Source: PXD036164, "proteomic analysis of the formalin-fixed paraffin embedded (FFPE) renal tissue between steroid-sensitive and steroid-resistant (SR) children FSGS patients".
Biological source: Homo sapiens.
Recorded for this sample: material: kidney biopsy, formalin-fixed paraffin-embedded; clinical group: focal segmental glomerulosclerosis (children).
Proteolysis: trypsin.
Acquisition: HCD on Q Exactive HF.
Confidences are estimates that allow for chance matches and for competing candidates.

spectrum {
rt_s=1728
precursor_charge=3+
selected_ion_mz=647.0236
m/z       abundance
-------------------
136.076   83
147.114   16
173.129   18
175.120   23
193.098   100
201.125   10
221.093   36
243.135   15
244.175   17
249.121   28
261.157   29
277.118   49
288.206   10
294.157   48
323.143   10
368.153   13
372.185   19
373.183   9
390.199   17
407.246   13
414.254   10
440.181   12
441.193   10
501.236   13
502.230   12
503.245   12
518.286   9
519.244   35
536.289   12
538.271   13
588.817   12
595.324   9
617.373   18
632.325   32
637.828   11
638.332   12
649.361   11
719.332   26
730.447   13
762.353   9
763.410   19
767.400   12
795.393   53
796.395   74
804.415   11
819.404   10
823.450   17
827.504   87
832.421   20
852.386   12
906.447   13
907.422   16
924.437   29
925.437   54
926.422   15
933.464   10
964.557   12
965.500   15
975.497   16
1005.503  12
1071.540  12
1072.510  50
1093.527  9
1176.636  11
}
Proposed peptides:
* K[Formyl]HLEINPDHPIVETLR 0.85
Modifications: formylation on K1
Calculated monoisotopic mass: 1938.0323 Da
Precursor error: +8.6 ppm
Share of listed intensity explained: 24%
Source protein: Heat shock protein HSP 90-beta (HSP90AB1, P08238)
Protein positions: 624-639
Protein's organism: Homo sapiens
Precursor neutral mass: 1938.049 Da
Labelled peaks:
175.120,y1
288.206,y2
518.286,y4
617.373,y5
730.447,y6
827.504,y7
414.254,y7^2
964.557,y8
1176.636,y10
588.817,y10^2
823.450,y14^2
294.157,b2
407.246,b3
536.289,b4
649.361,b5
763.410,b6
975.497,b8
767.400,b13-NH3^2